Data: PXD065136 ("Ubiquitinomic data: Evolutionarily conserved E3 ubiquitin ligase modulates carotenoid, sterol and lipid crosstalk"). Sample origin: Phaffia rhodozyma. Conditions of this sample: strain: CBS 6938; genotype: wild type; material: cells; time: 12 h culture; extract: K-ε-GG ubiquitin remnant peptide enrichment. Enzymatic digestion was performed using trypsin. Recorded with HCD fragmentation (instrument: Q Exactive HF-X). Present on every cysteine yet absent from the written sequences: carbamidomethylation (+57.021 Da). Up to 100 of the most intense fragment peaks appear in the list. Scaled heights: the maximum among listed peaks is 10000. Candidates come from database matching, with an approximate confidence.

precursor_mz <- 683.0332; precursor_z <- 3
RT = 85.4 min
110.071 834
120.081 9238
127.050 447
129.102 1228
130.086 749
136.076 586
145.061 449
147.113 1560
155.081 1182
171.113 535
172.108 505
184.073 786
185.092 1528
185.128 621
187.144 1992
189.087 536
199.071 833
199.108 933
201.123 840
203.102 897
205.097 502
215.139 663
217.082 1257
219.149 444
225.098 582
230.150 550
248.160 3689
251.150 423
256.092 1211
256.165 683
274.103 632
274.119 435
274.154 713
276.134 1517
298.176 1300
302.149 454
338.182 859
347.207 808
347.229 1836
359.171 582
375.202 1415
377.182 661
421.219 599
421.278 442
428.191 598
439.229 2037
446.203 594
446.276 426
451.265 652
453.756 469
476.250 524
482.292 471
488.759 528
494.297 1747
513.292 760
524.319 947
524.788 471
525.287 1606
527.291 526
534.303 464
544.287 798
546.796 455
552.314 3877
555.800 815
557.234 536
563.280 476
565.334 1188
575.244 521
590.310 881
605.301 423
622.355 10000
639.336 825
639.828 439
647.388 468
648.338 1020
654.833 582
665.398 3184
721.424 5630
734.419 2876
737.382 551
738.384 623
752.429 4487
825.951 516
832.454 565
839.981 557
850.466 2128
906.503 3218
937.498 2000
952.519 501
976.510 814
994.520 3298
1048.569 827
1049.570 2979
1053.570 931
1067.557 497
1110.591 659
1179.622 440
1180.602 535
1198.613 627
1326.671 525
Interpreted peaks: 147.113 [y1] | 248.160 [y2] | 347.229 [y3] | 494.297 [y4] | 565.334 [y5] | 622.355 [y6] | 721.424 [y7] | 850.466 [y8] | 937.498 [y9] | 994.520 [y10] | 1198.613 [y12] | 648.338 [y13²⁺] | 215.139 [b2] | 439.229 [b4] | 552.314 [b5] | 665.398 [b6] | 752.429 [b7] | 906.503 [b9] | 453.756 [b9²⁺] | 1053.570 [b10] | 527.291 [b10²⁺] | 1110.591 [b11] | 555.800 [b11²⁺] | 1326.671 [b13] | 129.102 [y1-H2O] | 130.086 [y1-NH3] | 230.150 [y2-H2O] | 832.454 [y8-H2O] | 976.510 [y10-H2O] | 488.759 [y10-H2O²⁺] | 1180.602 [y12-H2O] | 421.219 [b4-H2O] | 534.303 [b5-H2O] | 647.388 [b6-H2O] | 734.419 [b7-H2O] | 546.796 [b11-H2O²⁺] | 1179.622 [b12-H2O] | 590.310 [b12-H2O²⁺] | 654.833 [b13-H2O²⁺] | 187.144 [a2] | 524.319 [a5] | 127.050 [int(GS-H2O)] | 145.061 [int(GS)] | 155.081 [int(PG)] | 185.092 [int(SP)] | 189.087 [int(SE-CO)] | 199.071 [int(SE-H2O)] | 201.123 [int(LS)] | 205.097 [int(GF)] | 217.082 [int(SE)] | 225.098 [int(SH)] | 251.150 [int(HI)] | 256.092 [int(GSE-H2O)] | 274.103 [int(GSE)] | 276.134 [int(GAF)] | 298.176 [int(LSP)] | 302.149 [int(PGF)] | 338.182 [int(LSH)] | 359.171 [int(PGFG)] | 375.202 [int(VGAF)] | 446.203 [int(PGFGS)] | 451.265 [int(LSHI)] | 575.244 [int(PGFGSE)] | 110.071 [imm H] | 120.081 [imm F]
ID: TLSHILSPGFGSEVGAFVTK, 0.99
PTMs: none | Chemical formula: C94H147N23O28 | Theoretical neutral mass: 2046.0786 Da | Precursor error: -0.4 ppm | Explained intensity: 80% | Source protein: Nuclear pore complex protein Nup85 (A0A0F7SRQ7) | Protein's organism: Phaffia rhodozyma